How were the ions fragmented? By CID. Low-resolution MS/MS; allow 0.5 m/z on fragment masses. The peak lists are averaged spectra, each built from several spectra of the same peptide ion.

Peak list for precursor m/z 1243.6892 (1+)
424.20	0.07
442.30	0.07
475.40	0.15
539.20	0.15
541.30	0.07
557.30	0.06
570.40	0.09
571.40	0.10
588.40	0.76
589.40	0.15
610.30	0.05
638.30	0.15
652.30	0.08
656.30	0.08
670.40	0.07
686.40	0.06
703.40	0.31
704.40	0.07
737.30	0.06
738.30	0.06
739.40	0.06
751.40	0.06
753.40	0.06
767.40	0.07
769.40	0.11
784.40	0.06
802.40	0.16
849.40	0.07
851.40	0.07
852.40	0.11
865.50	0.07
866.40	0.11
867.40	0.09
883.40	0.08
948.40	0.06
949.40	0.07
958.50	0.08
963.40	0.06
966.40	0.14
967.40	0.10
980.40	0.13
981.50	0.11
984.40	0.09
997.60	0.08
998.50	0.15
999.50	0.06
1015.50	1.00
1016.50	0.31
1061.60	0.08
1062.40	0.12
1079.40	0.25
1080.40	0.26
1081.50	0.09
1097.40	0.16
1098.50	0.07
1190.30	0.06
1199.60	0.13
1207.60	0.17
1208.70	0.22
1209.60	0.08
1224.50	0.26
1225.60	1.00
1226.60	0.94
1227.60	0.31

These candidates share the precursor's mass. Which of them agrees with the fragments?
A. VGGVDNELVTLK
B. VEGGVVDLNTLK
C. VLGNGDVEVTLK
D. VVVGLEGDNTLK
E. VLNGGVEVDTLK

Final answer: B, VEGGVVDLNTLK. Number of matched b and y ions: 4 for A, 13 for B, 5 for C, 5 for D and 4 for E.

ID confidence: near certain, 99%
Ion assignments:
y4	475.40
y5-H2O	570.40
y5-NH3	571.40
y5	588.40
y5 isotope	589.40
b7-H2O	638.30
y6	703.40
y6 isotope	704.40
b8-H2O	751.40
b8	769.40
y7	802.40
y9	958.50
b10-H2O	966.40
b10-H2O isotope	967.40
b10	984.40
y10-H2O	997.60
y10	1015.50
y10 isotope	1016.50
b11-H2O	1079.40
b11	1097.40
b11 isotope	1098.50
prec-H2O	1225.60